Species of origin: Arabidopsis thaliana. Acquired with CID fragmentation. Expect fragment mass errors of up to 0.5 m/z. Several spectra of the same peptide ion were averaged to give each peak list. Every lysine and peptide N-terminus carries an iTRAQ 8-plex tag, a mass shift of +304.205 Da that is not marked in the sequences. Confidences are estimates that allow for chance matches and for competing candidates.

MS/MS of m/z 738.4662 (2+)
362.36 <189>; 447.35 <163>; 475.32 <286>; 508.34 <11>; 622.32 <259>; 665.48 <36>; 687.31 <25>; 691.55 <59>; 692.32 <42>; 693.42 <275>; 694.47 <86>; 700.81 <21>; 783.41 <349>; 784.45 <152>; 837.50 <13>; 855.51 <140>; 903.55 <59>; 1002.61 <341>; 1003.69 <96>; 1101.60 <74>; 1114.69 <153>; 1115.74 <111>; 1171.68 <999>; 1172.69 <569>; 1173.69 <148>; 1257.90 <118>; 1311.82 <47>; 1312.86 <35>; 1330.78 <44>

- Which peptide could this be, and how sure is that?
  GLFAPLVVVTR 99%

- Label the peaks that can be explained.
  y7 783.41
b7 1002.61
b2 475.32
b4 693.42
b3 622.32
b1 362.36
a2 447.35
y10 1114.69
y7 13C 784.45
y10 13C 1115.74
b7 13C 1003.69
b4 13C 694.47
b8 1101.60
b6 903.55
a4 665.48
y8-NH3 837.50

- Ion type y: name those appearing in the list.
  y7 and y10.

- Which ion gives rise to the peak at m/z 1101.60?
  The peak at m/z 1101.60 is assigned to b8, which represents the first 8 residues (GLFAPLVV), charge 1+.

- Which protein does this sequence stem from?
  Protein PROTON GRADIENT REGULATION 5, chloroplastic (PGR5, Q9SL05), residues 68 to 78.